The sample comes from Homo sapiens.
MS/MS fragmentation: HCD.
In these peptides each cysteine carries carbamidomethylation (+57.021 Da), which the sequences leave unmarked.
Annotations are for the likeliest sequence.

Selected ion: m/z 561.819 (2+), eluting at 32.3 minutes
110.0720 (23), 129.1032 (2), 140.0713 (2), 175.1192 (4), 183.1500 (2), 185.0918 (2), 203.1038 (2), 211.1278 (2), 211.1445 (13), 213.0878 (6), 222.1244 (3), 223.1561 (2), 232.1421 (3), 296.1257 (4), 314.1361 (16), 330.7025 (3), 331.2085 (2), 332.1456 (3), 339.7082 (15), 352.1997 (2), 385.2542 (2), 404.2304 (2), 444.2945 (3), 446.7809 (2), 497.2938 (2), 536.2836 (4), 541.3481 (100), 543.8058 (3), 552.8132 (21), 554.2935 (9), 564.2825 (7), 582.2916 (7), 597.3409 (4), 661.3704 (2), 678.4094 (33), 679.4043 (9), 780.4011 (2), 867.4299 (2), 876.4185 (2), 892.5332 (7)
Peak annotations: y1 = 175.1192, y2 = 232.1421, y3 = 331.2085, y4 = 444.2945, y5 = 541.3481, y6 = 678.4094, y6^2+ = 339.7082, y8 = 892.5332, y9^2+ = 497.2938, b3 = 332.1456, b5 = 582.2916, y6-NH3 = 661.3704, b2-H2O = 213.0878, b3-H2O = 314.1361, b5-H2O = 564.2825, a2 = 203.1038, a5 = 554.2935, prec-H2O^2+ = 552.8132, int. PL-CO = 183.1500, int. PL = 211.1445, int. TLH = 352.1997, imm H = 110.0720
Interpretation: Q[Deamidated]TTLHPLVGR (prob. 99%)
Theoretical neutral mass: 1121.6193 Da
Explained intensity: 84%
Source protein: Alpha-sarcoglycan (SGCA, Q16586)
Residues: 25-34
Taxon: Homo sapiens
Order taken from the database: none